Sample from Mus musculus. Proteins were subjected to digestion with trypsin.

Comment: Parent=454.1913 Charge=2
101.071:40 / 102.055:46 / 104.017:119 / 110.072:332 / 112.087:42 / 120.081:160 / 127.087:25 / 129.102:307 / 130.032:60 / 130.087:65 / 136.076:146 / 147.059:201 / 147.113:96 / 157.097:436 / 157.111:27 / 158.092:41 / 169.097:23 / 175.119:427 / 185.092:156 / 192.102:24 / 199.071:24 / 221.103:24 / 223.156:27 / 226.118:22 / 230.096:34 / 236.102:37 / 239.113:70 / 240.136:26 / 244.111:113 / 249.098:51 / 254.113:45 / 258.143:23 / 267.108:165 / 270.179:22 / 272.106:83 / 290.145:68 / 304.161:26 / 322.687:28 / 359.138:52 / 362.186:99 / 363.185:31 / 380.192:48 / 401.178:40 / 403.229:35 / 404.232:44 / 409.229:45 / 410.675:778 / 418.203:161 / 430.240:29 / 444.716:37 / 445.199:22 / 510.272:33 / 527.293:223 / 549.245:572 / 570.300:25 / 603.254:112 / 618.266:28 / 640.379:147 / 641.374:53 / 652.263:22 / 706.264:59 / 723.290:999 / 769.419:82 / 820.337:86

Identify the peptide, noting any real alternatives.
SPC(pam)MQDR
P(correct): 90%

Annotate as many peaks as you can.
y_1 175.119; y_2 290.145; y_3 418.203; y_4 549.245; y_5 723.290; y_6 820.337; y_6^2+ 410.675; b_2 185.092; b_3 359.138; y_1-NH3 158.092; y_3-NH3 401.178; y_5-NH3 706.264; a_2 157.097; int PC(pam)-CO 244.111; int PC(pam) 272.106; imm. Q 101.071; imm. R-NH3 112.087

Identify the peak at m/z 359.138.
The ion b_3 accounts for m/z 359.138: the first 3 residues (SPC), charge 1+.